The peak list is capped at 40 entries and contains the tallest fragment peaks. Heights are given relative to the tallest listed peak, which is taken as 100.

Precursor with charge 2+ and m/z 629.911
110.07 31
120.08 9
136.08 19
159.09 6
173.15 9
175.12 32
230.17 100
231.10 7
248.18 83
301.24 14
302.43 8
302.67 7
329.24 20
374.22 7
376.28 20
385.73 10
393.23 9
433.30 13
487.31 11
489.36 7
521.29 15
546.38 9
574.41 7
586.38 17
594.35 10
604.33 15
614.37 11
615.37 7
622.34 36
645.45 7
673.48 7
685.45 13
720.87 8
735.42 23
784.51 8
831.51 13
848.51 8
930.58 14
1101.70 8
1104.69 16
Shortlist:
  (tmt)-VVGEVLGK(tmt), probability 0.99
Elemental formula: C52[13C]8H105N11[15N]2O15; Bond coverage: 6 of 7; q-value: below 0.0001; Source protein: DNA gyrase subunit A (gyrA, Q31RN3)
Marked peaks: 376.28 [y1], 433.30 [y2], 546.38 [y3], 645.45 [y4], 831.51 [y6], 930.58 [y7], 329.24 [b1], 614.37 [b4], 301.24 [a1], 586.38 [a4], 230.17 [whole tag]

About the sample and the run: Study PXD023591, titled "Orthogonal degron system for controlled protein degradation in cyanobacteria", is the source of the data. The material is from Synechococcus elongatus PCC 7942 = FACHB-805. Sample conditions: strain: PCC 7942; method: TMT labelling, nanoLC-MS/MS Q Exactive HF-X, HCD DDA; mixed conditions: uninduced, 2 h induced, 4 h induced degron system (3 replicates each). Protease for the digest: trypsin.